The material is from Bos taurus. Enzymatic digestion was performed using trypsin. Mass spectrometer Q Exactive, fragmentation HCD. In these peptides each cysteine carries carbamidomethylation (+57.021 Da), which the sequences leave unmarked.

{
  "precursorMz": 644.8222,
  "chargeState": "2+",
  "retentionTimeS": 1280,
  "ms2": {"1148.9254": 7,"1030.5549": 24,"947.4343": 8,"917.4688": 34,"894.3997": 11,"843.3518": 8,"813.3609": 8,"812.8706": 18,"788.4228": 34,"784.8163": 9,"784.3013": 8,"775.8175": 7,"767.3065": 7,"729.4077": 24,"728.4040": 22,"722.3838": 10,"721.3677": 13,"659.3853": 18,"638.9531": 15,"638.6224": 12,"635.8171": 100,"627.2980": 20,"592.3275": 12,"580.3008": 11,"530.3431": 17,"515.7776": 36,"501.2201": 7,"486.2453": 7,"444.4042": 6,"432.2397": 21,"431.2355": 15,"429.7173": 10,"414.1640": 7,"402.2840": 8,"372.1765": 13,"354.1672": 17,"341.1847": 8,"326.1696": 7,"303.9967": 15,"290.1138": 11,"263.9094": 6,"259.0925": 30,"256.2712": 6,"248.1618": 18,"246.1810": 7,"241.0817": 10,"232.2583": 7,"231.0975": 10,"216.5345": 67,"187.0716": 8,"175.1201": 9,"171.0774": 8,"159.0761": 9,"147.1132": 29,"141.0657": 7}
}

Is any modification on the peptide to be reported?
Negative.

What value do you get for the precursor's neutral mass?
1287.630 Da = 2 × (m/z − 1.00728).

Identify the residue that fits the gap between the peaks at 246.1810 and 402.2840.
The gap amounts to 156.1030; the matching residue is arginine (R) at residue mass 156.1011.

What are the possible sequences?
EELEEEQRVK 0.99

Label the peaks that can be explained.
precursor-H2O^2	635.8171
y(8)^2	515.7776
y(6)	788.4228
y(7)	917.4688
b(2)	259.0925
y(1)	147.1132
y(8)	1030.5549
y(5)	659.3853
b(3)-H2O	354.1672
y(4)	530.3431
b(3)	372.1765
y(9)^2	580.3008
b(2)-H2O	241.0817
a(2)	231.0975
y(3)	402.2840
b(4)	501.2201
y(2)	246.1810

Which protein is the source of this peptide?
Matrix-remodeling-associated protein 7 helical domain-containing protein (MXRA7, A0A3Q1MG99), residues 144 to 153.

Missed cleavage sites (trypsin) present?
1, C-terminal to R8.

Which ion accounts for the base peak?
What appears at m/z 635.8171 is precursor-H2O^2, namely the whole peptide after loss of water.

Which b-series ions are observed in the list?
b2, b3 and b4.